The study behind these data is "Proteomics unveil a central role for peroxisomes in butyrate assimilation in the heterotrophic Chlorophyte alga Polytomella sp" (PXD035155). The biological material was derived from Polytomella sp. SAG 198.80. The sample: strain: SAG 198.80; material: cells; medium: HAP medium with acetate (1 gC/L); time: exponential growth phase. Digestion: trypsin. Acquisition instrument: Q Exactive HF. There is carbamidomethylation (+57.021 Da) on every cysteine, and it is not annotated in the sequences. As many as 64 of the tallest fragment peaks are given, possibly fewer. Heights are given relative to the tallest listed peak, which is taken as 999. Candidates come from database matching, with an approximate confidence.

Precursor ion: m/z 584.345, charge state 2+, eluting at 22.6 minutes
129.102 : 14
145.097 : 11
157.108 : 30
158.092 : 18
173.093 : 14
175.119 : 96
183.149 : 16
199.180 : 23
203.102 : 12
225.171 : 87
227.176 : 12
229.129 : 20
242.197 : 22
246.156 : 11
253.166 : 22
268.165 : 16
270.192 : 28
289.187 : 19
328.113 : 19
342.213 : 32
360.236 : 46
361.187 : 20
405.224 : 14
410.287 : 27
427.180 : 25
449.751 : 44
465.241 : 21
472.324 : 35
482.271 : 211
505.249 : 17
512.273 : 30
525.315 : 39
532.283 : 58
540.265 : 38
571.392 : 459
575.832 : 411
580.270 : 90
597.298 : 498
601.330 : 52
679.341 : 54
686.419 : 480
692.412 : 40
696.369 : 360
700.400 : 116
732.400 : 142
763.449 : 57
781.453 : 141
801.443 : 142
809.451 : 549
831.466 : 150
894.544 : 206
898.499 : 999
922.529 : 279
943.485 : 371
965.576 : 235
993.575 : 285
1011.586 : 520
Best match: RLPDDVLIAR
Assignment confidence: 99%
Modified residues: none
Matched intensity: 83%
Protein: Cytochrome b-c1 complex subunit 7 (PPAR00522_LOCUS2184, A0A6U0U149)
Residues: 52-61
Annotated peaks: y8 898.499, b7 809.451, y9 1011.586, b5 597.298, y6 686.419, y5 571.392, precursor-NH3++ 575.832, b6 696.369, b9 993.575, b8 922.529, a9 965.576, b4 482.271, a8 894.544, y7 801.443, a7 781.453, y1 175.119, b5-NH3 580.270, b6-NH3 679.341, y8++ 449.751, internal PDDVL 540.265, y4 472.324, y3-NH3 342.213, y1-H2O 157.108, b2 270.192, internal PDDV 427.180, internal LI-CO 199.180, a2 242.197, b2-NH3 253.166, b4-NH3 465.241, y2-NH3 229.129, internal PDD 328.113, y1-NH3 158.092, b7++ 405.224, internal LI 227.176, y2 246.156